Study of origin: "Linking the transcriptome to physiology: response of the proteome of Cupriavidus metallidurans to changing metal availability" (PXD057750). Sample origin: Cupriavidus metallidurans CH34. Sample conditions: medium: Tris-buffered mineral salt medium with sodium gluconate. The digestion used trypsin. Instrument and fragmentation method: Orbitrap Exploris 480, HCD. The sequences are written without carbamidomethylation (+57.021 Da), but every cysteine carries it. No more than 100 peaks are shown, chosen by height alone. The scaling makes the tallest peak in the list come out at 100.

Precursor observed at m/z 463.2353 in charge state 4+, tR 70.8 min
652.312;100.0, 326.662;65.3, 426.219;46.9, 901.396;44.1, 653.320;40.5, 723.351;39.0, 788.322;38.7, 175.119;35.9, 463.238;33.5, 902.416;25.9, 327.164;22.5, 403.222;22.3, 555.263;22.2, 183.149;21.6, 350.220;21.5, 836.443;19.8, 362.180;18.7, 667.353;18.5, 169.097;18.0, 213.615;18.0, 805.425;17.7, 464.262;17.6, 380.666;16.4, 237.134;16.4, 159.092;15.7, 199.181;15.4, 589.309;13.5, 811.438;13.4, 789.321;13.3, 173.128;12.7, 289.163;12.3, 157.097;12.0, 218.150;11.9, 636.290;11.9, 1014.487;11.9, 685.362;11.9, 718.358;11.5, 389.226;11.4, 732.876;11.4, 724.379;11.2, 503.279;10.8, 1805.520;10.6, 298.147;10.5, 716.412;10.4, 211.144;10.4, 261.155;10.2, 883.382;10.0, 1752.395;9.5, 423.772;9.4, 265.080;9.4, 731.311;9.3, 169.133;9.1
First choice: IGN[Deamidated]DHSYLLLAPEHGGR
Certainty: probable
Modified residues: deamidation on N3 | Molecular formula: C81H124N24O26 | Monoisotopic mass: 1848.9119 Da | Mass error: +0.1 ppm | Intensity explained: 57% | Bond coverage: 9 of 16
Matched peaks: 169.10 -> AP internal; 175.12 -> y1; 213.62 -> y4²⁺; 289.16 -> y3; 326.66 -> y6²⁺; 327.16 -> y6²⁺ 13C; 362.18 -> y7²⁺; 426.22 -> y4; 463.24 -> precursor⁴⁺; 555.26 -> y5; 652.31 -> y6; 653.32 -> y6 13C; 723.35 -> y7; 788.32 -> b7; 789.32 -> b7 13C; 836.44 -> y8; 883.38 -> b8-H2O; 901.40 -> b8; 1014.49 -> b9